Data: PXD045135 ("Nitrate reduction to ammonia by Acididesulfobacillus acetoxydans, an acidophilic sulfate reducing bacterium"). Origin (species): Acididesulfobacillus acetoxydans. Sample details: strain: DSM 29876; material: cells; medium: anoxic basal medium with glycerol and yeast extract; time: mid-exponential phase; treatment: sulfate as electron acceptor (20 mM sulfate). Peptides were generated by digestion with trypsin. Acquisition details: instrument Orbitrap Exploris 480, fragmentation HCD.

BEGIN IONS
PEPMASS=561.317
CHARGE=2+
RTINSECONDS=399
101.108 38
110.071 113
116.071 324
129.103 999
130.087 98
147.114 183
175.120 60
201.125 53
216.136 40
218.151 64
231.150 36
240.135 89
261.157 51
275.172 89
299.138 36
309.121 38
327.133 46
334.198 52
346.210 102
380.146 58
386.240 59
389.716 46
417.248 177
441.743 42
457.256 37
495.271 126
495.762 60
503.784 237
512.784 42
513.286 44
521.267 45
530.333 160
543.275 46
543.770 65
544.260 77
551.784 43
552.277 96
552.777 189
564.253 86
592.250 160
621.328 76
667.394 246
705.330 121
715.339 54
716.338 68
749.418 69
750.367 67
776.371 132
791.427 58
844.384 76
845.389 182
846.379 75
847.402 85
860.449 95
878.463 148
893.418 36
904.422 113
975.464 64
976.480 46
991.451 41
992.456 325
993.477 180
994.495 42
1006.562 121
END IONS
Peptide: KSYELKEKP
Confidence in the match: high
Other contenders: none close
Modifications: none | Theoretical neutral mass: 1120.6128 Da | Intensity explained: 18% | Backbone bonds with an ion: 5 of 8 | From protein: Aminodeoxyfutalosine synthase (mqnE, A0A8S0WGB4) | Order not shown by the fragments: K1-S2, Y3-L5
Peak identities:
a1	101.108
y1	116.071
b2	216.136
b8-NH3 2+	495.271
b8 2+	503.784
b5	621.328
b6	749.418
b7-H2O	860.449
b7	878.463
b8	1006.562
Probable co-eluting peptide: KFEEENPRA/2 at m/z 560.27, with y4 457.256, y6 715.339, y7 844.384, y8 991.451